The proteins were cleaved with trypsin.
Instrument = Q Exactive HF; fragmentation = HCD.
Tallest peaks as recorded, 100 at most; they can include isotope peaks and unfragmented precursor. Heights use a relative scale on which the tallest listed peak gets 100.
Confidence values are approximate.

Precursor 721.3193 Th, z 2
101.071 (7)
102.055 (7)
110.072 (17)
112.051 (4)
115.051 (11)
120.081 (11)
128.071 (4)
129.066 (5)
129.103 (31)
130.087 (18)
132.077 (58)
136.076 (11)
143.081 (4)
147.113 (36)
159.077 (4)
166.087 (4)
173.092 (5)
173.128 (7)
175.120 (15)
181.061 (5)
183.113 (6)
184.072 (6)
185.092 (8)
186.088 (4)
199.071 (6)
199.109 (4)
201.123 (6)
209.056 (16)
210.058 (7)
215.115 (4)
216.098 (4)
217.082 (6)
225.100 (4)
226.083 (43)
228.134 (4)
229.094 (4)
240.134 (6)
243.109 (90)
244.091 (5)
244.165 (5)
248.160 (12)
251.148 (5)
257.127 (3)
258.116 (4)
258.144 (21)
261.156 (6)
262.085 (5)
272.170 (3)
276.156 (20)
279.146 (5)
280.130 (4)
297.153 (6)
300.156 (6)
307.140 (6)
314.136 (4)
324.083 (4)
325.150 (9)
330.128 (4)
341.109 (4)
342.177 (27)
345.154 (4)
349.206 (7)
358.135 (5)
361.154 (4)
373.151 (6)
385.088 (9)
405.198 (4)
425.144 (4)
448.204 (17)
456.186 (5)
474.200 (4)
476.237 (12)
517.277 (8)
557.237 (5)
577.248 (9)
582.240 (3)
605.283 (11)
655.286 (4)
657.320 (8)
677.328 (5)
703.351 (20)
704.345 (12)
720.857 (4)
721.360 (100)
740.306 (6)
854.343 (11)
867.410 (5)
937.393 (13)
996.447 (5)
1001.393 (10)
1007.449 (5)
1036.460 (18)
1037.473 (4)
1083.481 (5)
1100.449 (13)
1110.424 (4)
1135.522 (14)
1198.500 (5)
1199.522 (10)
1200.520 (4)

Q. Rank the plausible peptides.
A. NQVVM[Oxidation]NYEGDEK
Conf.: very strong
Competing matches: none in contention

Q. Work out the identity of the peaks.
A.
147.113	y1
276.156	y2
448.204	y4
577.248	y5
740.306	y6
854.343	y7
1001.393	y8
1100.449	y9
1199.522	y10
243.109	b2
342.177	b3
129.103	y1-H2O
130.087	y1-NH3
258.144	y2-H2O
937.393	y8-CH4SO
1036.460	y9-CH4SO
1135.522	y10-CH4SO
655.286	y11-H2O++
225.100	b2-H2O
226.083	b2-NH3
325.150	b3-NH3
215.115	a2
361.154	int VM[Oxidation]N
101.071	immonium Q
102.055	immonium E
136.076	immonium Y
1200.520	y10 isotope
Apparently also in the isolation window: NQDSEYVEAEEK, 2+, precursor 720.81. Ions: b3 358.135, y3 405.198, y4 476.237, y6 704.345, y7 867.410, y8 996.447, y9 1083.481